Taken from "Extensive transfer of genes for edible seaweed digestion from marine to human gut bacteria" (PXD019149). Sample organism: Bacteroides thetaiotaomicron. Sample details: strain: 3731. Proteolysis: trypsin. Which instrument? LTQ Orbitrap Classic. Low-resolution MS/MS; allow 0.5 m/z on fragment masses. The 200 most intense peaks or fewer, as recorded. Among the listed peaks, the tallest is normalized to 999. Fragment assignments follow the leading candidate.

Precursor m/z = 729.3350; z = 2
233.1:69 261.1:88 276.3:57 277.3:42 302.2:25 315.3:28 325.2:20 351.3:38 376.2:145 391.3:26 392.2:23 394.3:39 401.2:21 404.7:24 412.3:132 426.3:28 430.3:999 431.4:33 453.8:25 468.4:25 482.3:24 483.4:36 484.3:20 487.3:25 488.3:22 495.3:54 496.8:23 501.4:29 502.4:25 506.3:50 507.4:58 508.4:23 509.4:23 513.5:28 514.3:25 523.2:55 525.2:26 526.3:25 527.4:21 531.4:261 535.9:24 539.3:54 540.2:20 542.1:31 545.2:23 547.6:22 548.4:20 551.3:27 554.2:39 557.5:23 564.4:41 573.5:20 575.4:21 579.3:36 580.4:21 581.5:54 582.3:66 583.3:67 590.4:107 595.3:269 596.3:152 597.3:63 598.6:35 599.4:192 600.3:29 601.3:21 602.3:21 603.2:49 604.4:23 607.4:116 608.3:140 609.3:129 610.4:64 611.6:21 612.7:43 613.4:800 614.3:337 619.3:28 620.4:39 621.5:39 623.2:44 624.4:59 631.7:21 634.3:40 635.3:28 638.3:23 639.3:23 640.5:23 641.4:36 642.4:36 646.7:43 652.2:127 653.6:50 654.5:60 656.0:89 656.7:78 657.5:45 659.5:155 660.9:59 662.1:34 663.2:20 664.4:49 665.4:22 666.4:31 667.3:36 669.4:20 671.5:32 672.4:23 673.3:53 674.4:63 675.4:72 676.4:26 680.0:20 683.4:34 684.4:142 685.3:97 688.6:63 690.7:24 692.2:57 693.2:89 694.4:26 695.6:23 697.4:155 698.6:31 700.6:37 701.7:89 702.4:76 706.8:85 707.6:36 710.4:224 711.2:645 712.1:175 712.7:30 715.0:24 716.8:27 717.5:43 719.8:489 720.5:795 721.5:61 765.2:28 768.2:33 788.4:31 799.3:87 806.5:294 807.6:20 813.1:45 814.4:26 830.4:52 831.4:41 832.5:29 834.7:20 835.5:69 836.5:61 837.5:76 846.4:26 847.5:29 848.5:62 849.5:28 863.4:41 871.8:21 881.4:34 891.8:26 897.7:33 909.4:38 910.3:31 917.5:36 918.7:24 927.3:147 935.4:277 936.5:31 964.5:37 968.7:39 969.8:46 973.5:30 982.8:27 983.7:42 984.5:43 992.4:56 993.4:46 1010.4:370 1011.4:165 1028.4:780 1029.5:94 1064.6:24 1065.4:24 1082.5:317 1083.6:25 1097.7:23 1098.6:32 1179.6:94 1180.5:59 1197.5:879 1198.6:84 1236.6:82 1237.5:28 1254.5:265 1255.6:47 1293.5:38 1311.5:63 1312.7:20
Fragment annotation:
430.3	y4
531.4	y5 +T
806.5	y7 +M(+15.99)Q
935.4	y8 +E
1082.5	y9 +F
1197.5	y10 +D
599.4	y10^2+
656.0	y11^2+ +I
261.1	b2 +FI
376.2	b3 +D
652.2	b5 +FE
799.3	b6 +M(+15.99)
927.3	b7 +Q
1028.4	b8 +T
1254.5	b10 +PE
1311.5	b11 +G
412.3	y4-H2O
788.4	y7-H2O
917.5	y8-H2O
1179.6	y10-H2O
590.4	y10-H2O^2+
634.3	b5-H2O
909.4	b7-H2O
1010.4	b8-H2O
1236.6	b10-H2O
720.5	p-H2O^2+
431.4	y4 13C
807.6	y7 13C
936.5	y8 13C
1029.5	b8 13C
1083.6	y9 13C
1198.6	y10 13C
1255.6	b10 13C
1312.7	b11 13C
Possible sequences:
- FIDFEM(+15.99)QTPEGK	0.99
PTMs: oxidation on M6; Chemical formula: C65H96N14O22S; Mass error: +0.7 ppm; Matched intensity: 42%; Bonds covered: 10 of 11; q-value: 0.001